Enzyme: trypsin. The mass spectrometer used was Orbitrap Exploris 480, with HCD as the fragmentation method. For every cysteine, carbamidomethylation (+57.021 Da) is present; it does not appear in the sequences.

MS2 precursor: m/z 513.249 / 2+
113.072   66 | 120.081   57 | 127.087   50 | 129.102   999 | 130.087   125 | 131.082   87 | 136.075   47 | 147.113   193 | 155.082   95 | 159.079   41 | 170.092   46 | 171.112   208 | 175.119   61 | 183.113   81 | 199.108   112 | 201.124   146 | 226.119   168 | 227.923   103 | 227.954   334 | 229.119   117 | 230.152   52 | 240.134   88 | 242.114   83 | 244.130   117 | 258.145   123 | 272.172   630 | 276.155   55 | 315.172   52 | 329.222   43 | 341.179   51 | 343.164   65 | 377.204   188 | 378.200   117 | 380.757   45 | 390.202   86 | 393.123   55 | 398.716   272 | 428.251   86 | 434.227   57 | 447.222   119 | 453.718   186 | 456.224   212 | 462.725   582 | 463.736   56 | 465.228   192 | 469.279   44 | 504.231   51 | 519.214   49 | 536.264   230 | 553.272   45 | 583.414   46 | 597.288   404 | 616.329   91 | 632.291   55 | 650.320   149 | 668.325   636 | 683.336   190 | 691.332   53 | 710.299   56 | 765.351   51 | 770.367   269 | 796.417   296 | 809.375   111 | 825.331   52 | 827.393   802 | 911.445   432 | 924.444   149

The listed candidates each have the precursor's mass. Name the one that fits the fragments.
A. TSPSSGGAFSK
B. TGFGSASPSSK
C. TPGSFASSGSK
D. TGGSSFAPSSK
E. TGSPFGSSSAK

C
How many b and y ions match? 3 for A, 4 for B, 11 for C, 4 for D and 7 for E.

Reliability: confident
Explained peaks: y1 at 147.113, y4 at 378.200, y5 at 465.228, y6 at 536.264, y7 at 683.336, y8 at 770.367, y9 at 827.393, y10 at 924.444, y10(2+) at 462.725, b2 at 199.108, b4 at 343.164, y1-H2O at 129.102, y1-NH3 at 130.087, y5-H2O at 447.222, y9-H2O at 809.375, y10-H2O(2+) at 453.718, a2 at 171.112, int. PGS at 242.114, imm. F at 120.081